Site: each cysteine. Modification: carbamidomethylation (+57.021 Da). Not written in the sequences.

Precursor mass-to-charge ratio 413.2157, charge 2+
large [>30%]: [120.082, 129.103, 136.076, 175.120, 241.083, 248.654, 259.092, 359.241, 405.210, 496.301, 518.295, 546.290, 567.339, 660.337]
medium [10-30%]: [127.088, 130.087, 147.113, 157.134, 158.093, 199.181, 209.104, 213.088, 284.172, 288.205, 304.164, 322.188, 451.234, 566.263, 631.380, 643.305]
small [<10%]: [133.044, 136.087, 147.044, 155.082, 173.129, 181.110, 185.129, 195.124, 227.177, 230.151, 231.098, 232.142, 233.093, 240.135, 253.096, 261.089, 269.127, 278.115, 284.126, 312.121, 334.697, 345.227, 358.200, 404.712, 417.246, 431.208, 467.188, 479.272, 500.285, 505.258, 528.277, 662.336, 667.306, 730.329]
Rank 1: EEAHAIR, likely, 75%
Peak labels:
496.301  y4
175.120  y1
359.241  y3
248.654  y4²⁺
567.339  y5
241.083  b2-H2O
259.092  b2
288.205  y2
284.172  y5²⁺
209.104  int. AH
322.188  int. HAI
157.134  int. AI-CO
158.093  y1-NH3
231.098  a2
467.188  b4
181.110  int. AH-CO
312.121  b3-H2O
479.272  y4-NH3
185.129  int. AI

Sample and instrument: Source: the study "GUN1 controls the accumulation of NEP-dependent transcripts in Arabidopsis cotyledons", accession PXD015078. The sample was obtained from Arabidopsis thaliana. Soluble protein extracts from 6-day-old seedlings grown on plates with or without the plastid translation inhibitor lincomycin were analysed by DDA proteomics to find chloroplast transit peptide fragments. Wild type and gun1 mutants were compared; the runs here are wild type (Col-0) only. Peptides were generated by digestion with trypsin. Recorded on Q Exactive.